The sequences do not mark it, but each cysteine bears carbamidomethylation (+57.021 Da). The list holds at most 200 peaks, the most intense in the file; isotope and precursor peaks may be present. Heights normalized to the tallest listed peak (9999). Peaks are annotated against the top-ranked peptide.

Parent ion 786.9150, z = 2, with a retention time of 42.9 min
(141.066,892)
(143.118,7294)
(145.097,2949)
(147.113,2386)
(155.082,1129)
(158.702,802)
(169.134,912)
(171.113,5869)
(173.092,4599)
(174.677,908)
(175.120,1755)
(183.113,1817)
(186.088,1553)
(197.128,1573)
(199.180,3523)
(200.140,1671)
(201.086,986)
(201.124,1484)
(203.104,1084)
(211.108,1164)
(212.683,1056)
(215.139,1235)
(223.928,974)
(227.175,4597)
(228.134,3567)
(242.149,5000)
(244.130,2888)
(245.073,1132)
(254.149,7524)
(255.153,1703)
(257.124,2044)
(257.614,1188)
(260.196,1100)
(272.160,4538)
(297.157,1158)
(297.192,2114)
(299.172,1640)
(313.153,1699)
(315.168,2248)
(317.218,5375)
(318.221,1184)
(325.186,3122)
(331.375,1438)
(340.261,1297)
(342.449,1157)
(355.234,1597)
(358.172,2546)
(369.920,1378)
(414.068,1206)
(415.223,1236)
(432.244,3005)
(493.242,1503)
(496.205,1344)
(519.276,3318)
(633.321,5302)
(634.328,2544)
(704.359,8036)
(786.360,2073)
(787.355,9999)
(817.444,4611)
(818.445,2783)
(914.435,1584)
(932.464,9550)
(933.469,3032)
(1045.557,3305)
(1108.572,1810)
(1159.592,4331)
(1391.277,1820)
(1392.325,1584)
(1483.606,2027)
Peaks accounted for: 147.113 -> y1 +K; 260.196 -> y2 +L; 317.218 -> y3 +G; 432.244 -> y4 +D; 519.276 -> y5 +S; 633.321 -> y6 +N; 704.359 -> y7 +A; 817.444 -> y8 +L; 932.464 -> y9 +D; 1045.557 -> y10 +I; 1159.592 -> y11 +N; 171.113 -> b2 +AV; 272.160 -> b3 +T; 415.223 -> y4-NH3; 254.149 -> b3-H2O; 325.186 -> b4-H2O; 143.118 -> a2; 145.097 -> internal TA-CO; 155.082 -> internal TA-H2O; 173.092 -> internal TA; 183.113 -> internal VT-H2O; 186.088 -> internal AN; 200.140 -> internal NI-CO; 201.124 -> internal VT; 228.134 -> internal NI; 244.130 -> internal TAA; 257.124 -> internal AAN; 299.172 -> internal ANI; 358.172 -> internal TAAN; 255.153 -> b3-H2O+i; 318.221 -> y3+i; 634.328 -> y6+i; 818.445 -> y8+i; 933.469 -> y9+i
Putative peptide: AVTAANIDLANSDGLK (secure)
Modifications: none
Chemical formula: C66H113N19O25
Calculated monoisotopic mass: 1571.8155 Da
Precursor mass error: -0.0 ppm
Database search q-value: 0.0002
From protein: Vacuolar protein sorting-associated protein 1 (MMYC01_209083, A0A175VUR8)
Position in protein: 202-217
Organism: Madurella mycetomatis
Observed mass: 1571.815 Da
Cleavage: one end was not made by the enzyme
Order not fixed by the main ion series: A1-V2

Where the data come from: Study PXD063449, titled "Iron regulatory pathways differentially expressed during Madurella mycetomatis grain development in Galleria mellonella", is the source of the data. Taxon: Madurella mycetomatis. Sample conditions: strain: MM55; material: mycelia; treatment: iron limitation; time: 7 days; medium: iron-deplete yeast nitrogen base with glucose and glutamine, pH 6.5; extract: SDS lysate, FASP tryptic digest. Proteins were subjected to digestion with trypsin. Acquisition details: instrument Q Exactive, fragmentation HCD.